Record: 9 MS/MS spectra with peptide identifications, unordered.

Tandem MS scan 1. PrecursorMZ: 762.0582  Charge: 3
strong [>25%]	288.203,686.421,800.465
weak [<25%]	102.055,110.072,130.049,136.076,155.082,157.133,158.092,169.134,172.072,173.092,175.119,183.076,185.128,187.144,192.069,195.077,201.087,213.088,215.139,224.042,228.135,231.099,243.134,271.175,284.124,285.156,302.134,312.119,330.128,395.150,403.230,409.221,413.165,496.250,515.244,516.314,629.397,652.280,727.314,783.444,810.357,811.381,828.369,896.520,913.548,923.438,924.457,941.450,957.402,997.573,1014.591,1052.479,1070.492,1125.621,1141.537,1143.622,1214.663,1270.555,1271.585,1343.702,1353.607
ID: LASHSC[+71.0371]GTIEAETINGLIDLR (fairly confident, 90%)
Peaks accounted for:
y1	175.119
y2	288.203
y3	403.230
y4	516.314
y5	629.397
y6	686.421
y7	800.465
y8	913.548
y9	1014.591
y10	1143.622
y11	1214.663
y12	1343.702
b2	185.128
b4	409.221
b5	496.250
b7	727.314
b8	828.369
b9	941.450
b10	1070.492
b11	1141.537
b12	1270.555
y1-NH3	158.092
y2-NH3	271.175
y7-NH3	783.444
y8-NH3	896.520
y9-NH3	997.573
y10-H2O	1125.621
b6-H2O	652.280
b8-H2O	810.357
b9-H2O	923.438
b10-H2O	1052.479
b13-H2O	1353.607
a2	157.133
int. NG	172.072
int. EA-CO	173.092
int. EA-H2O	183.076
int. TI-CO	187.144
int. EA	201.087
int. ET-H2O	213.088
int. TI	215.139
int. IN	228.135
int. ET	231.099
int. IE	243.134
int. AET-H2O	284.124
int. ING	285.156
int. AET	302.134
int. EAE-H2O	312.119
int. EAE	330.128
Imm-E	102.055
Imm-H	110.072

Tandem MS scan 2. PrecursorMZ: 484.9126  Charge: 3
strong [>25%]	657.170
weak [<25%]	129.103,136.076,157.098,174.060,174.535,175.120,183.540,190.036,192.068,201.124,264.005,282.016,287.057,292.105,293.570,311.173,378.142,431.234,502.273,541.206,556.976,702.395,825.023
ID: [Gln->pyro-Glu]-QEHYPLSLAQQR (fairly confident, 90%)
Theoretical neutral mass: 1451.7157 Da; Backbone bonds with an ion: 6 of 11; Residues the ladder does not order: Q1-H3, P5-L6, S7-L8
Peaks accounted for:
y1	175.120
y3	431.234
y4	502.273
y6	702.395
b3	378.142
b4	541.206
Imm-Y	136.076

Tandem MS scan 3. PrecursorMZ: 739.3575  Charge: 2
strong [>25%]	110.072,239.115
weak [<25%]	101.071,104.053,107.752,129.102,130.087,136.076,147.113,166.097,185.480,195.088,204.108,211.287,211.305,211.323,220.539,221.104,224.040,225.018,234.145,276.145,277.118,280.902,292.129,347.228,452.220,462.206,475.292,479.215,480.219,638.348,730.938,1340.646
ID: HTVEQNMYQLSK (confident, 99%)
Theoretical neutral mass: 1476.7031 Da; Backbone bonds with an ion: 7 of 11; Residues the ladder does not order: V3-M7
Peaks accounted for:
y1	147.113
y2	234.145
y3	347.228
y4	475.292
y5	638.348
y11	1340.646
b2	239.115
y1-H2O	129.102
y1-NH3	130.087
b2-H2O	221.104
int. YQ	292.129
Imm-Q	101.071
Imm-M	104.053
Imm-H	110.072
Imm-Y	136.076

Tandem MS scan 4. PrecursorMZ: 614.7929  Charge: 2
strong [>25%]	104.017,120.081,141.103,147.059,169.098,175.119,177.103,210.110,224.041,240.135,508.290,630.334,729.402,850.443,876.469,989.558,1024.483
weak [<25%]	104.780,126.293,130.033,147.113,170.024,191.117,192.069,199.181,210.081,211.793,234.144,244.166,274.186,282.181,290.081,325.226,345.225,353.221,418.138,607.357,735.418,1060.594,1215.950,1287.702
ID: GFC[+71.0371]DQVYAVR (fairly confident, 90%)
Peaks accounted for:
y1	175.119
y2	274.186
y3	345.225
y4	508.290
y5	607.357
y6	735.418
y7	850.443
y8	1024.483
a2	177.103
int. C[+71.0371]DQ	418.138
Imm-F	120.081

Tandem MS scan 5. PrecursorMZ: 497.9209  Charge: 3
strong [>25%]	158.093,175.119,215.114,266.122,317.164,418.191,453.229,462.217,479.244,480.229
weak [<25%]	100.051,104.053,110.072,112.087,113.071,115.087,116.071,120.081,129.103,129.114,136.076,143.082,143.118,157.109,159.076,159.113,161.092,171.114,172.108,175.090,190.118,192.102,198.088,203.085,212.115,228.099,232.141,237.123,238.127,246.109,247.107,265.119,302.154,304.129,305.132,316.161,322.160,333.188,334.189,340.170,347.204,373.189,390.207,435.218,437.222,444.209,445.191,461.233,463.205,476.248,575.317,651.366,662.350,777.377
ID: MAVALSAADSVETAR (confident, 99%)
Theoretical neutral mass: 1490.7399 Da; Backbone bonds with an ion: 9 of 14; Residues the ladder does not order: M1-A2, L5-A8, T13-A14
Peaks accounted for:
y1	175.119
y3	347.204
y4	476.248
y5	575.317
y6	662.350
y7	777.377
b2	203.085
b3	302.154
b4	373.189
y1-H2O	157.109
y1-NH3	158.093
a2	175.090
Imm-M	104.053
Imm-R-NH3	112.087
Imm-R	129.114

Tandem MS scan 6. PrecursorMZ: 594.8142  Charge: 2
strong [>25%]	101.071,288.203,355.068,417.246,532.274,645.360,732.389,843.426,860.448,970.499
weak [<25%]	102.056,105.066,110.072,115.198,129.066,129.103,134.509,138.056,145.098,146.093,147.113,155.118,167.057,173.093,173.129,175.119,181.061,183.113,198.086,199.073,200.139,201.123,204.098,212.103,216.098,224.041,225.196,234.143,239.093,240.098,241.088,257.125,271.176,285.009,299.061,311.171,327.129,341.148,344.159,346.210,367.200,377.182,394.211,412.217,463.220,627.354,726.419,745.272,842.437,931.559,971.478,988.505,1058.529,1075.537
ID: LSQQSIDELR (confident, 99%)
Theoretical neutral mass: 1187.6146 Da; Backbone bonds with an ion: 9 of 9; Residues the ladder does not order: none
Peaks accounted for:
y1	175.119
y2	288.203
y3	417.246
y4	532.274
y5	645.360
y6	732.389
y7	860.448
y8	988.505
y9	1075.537
b2	201.123
y2-NH3	271.176
y7-H2O	842.437
y7-NH3	843.426
y8-H2O	970.499
y8-NH3	971.478
b2-H2O	183.113
b3-H2O	311.171
a2	173.129
int. SQ-H2O	198.086
int. SQ	216.098
int. QQ	257.125
int. SQQ	344.159
Imm-Q	101.071
Imm-E	102.056

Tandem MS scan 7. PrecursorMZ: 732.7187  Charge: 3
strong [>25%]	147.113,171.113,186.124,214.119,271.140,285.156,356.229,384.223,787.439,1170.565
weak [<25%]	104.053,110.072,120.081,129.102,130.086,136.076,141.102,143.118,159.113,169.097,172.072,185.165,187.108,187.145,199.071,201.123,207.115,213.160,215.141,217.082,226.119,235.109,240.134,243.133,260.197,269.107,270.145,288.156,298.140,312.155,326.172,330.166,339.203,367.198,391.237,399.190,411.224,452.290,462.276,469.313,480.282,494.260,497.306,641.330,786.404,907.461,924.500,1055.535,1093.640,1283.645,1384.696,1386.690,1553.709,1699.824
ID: LGNVLESVTLDMHPEVAMIK (confident, 99%)
Theoretical neutral mass: 2195.1330 Da; Backbone bonds with an ion: 14 of 19; Residues the ladder does not order: L1-G2, E6-V8, P14-V16
Peaks accounted for:
y1	147.113
y2	260.197
y3	391.237
y4	462.276
y7	787.439
y8	924.500
y9	1055.535
y10	1170.565
y11	1283.645
y12	1384.696
y15	1699.824
b2	171.113
b3	285.156
b4	384.223
b5	497.306
y1-H2O	129.102
y1-NH3	130.086
y8-NH3	907.461
b4-NH3	367.198
b5-NH3	480.282
a2	143.118
a4	356.229
a5	469.313
int. SV-CO	159.113
int. SV-H2O	169.097
int. GN	172.072
int. VL-CO	185.165
int. NV-CO	186.124
int. SV	187.108
int. TL-CO	187.145
int. ES-H2O	199.071
int. VT	201.123
int. VL	213.160
int. NV	214.119
int. TL	215.141
int. ES	217.082
int. LE	243.133
int. MH	269.107
int. SVT-H2O	270.145
int. GNV	271.140
int. SVT	288.156
int. LES-H2O	312.155
int. PEV	326.172
int. LES	330.166
int. PEVAMI	641.330
Imm-M	104.053
Imm-H	110.072

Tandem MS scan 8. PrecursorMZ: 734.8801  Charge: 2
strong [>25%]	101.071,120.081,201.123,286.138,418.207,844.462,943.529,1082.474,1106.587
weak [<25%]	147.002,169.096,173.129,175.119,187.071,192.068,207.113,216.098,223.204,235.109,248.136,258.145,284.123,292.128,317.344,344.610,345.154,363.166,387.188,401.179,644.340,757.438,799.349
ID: FSQYVSINQGVAR (confident, 99%)
Theoretical neutral mass: 1467.7470 Da; Backbone bonds with an ion: 7 of 12; Residues the ladder does not order: F1-S2, N8-A12
Peaks accounted for:
y1	175.119
y6	644.340
y7	757.438
y8	844.462
y9	943.529
y10	1106.587
b2	235.109
b3	363.166
b3-H2O	345.154
a2	207.113
int. SI-CO	173.129
int. SI	201.123
int. SQ	216.098
int. QY	292.128
Imm-Q	101.071
Imm-F	120.081

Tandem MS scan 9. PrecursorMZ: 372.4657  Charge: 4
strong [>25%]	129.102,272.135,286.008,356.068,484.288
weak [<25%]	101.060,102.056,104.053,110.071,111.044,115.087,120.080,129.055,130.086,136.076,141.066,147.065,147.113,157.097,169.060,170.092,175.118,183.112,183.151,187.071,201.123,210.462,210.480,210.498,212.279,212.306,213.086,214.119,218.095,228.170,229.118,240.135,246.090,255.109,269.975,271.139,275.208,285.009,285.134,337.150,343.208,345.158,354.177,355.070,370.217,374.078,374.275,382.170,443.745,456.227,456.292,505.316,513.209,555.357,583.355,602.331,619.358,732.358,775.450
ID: DRVLVEGVNMVKK (confident, 99%)
Theoretical neutral mass: 1485.8337 Da; Backbone bonds with an ion: 9 of 12; Residues the ladder does not order: D1-R2, V3-L4, G7-V8
Peaks accounted for:
y1	147.113
y2	275.208
y3	374.275
y4	505.316
y5	619.358
y7	775.450
b2	272.135
b4	484.288
b5	583.355
y1-H2O	129.102
y1-NH3	130.086
y5-NH3	602.331
y8-H2O++	443.745
b2-NH3	255.109
b3-NH3	354.177
a3	343.208
a4	456.292
a5	555.357
int. GVN	271.139
int. VNM	345.158
Imm-E	102.056
Imm-M	104.053

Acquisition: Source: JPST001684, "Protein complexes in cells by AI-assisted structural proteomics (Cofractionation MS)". Species: Bacillus subtilis subsp. subtilis str. 168. Digestion: trypsin. Spectra were acquired on Q Exactive.